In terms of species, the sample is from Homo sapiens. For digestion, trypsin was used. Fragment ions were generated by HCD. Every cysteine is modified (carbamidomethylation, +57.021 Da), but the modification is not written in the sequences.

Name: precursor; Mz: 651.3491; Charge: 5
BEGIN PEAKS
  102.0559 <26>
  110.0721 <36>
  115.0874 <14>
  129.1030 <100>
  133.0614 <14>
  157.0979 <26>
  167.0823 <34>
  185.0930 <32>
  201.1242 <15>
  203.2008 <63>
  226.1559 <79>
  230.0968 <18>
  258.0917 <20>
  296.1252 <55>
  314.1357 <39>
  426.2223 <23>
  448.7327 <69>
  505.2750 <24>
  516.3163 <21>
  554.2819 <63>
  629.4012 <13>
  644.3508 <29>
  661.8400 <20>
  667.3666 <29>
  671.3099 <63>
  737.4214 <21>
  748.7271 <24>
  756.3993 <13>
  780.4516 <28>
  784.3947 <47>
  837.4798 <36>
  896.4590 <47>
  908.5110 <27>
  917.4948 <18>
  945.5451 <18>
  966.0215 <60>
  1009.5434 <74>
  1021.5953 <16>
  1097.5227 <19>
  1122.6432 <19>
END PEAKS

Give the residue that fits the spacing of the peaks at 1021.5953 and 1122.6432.
Taking the difference yields 101.0479, in agreement with threonine (T), residue mass 101.0477.

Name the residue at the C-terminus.
The residue is arginine (R).

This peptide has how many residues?
Residues: 28.

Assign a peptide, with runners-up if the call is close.
PKPPTM[Oxidation]LDIPSEPCSLTIHTIQLIQHNR [high, 99%]

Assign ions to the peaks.
y3 426.22
y4 554.28
y5 667.37
y6 780.45
y7 908.51
y8 1021.60
y9 1122.64
y12++ 737.42
y14++ 837.48
y15++ 917.49
y16++ 966.02
y16+++ 644.35
y19+++ 748.73
b2 226.16
b8 896.46
b8++ 448.73
b9 1009.54
b9++ 505.28
b12++ 661.84
b9-CH4SO 945.55
int PS-CO 157.10
int PS-H2O 167.08
int PS 185.09
int SL 201.12
int PC-CO 230.10
int PC 258.09
int PSE-H2O 296.13
int PSE 314.14
int PPTM[Oxidation]LD 671.31
imm(E) 102.06
imm(H) 110.07